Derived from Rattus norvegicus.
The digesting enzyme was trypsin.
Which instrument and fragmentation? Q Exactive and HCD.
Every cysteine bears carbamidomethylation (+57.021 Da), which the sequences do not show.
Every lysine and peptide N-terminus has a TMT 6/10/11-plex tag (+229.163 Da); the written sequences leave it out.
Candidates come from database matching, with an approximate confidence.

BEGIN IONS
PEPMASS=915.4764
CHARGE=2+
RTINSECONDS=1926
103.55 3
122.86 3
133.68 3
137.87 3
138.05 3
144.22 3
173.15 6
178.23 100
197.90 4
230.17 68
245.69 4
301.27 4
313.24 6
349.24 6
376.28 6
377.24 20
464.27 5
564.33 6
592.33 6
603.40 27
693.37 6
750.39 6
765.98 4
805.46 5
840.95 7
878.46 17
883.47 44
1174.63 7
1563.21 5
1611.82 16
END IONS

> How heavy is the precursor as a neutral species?
1828.938 Da, calculated as (m/z − 1.00728) × 2.

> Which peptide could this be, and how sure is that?
FSGATGQM(+15.99)SDLNK (99%)

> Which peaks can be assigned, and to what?
230.17 = intact tag | 349.24 = a1 | 376.28 = y1 | 377.24 = b1 | 464.27 = b2 | 564.33 = a4 | 592.33 = b4 | 603.40 = y3 | 693.37 = b5 | 750.39 = b6 | 805.46 = y5 | 878.46 = b7 | 883.47 = precursor-64^2 | 1174.63 = y9-64

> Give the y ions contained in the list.
y1, y3 and y5.

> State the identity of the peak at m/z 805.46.
The ion y5 gives the peak at m/z 805.46; it corresponds to the last 5 residues (SDLNK), charge 1+.

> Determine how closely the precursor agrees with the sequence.
From the calculated m/z, 915.4770, an error of -0.7 ppm follows.